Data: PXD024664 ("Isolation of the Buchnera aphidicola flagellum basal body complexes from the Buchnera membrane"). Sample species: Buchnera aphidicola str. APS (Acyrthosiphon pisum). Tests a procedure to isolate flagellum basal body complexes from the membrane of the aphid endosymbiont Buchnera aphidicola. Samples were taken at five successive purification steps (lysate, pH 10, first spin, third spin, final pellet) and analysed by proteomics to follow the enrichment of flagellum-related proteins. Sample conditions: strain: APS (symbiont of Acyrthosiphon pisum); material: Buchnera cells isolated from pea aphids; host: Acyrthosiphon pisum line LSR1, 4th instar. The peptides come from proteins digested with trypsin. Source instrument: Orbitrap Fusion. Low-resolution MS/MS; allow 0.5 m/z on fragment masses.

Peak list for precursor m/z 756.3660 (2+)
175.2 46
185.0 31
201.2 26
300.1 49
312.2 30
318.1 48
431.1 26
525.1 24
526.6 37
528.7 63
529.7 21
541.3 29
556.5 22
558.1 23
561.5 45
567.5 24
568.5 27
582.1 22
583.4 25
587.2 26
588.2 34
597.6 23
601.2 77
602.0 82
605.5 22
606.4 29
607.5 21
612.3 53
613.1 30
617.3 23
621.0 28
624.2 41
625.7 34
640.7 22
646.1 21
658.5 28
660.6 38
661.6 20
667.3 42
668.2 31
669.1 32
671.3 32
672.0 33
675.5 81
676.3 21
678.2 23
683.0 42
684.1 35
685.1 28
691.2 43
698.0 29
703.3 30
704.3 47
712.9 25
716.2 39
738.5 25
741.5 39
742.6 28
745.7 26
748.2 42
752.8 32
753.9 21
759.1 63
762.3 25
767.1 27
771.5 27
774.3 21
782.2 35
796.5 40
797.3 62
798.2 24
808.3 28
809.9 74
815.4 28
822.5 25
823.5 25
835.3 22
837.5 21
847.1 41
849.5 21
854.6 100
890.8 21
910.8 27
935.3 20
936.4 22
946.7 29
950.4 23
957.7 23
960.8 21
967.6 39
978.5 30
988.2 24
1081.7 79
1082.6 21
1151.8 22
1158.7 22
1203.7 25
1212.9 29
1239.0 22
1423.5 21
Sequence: DSDINILEYHHR
Certainty: 0.99
Alternative assignments: none
Modified residues: none | Cleavages seen: 7 of 11 | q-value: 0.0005 | Precursor neutral mass: 1510.717 Da | Order taken from the database: D1-D3, Y9-H10, H11-R12
Assigned peaks:
175.2 → y1+ or a2+
300.1 → b3-H2O+
312.2 → y2+
318.1 → b3+
612.3 → y4+
658.5 → b6+
741.5 → y5+
771.5 → b7+
837.5 → y6-NH3+
854.6 → y6+
967.6 → y7+
1081.7 → y8+
1082.6 → y8+ M+1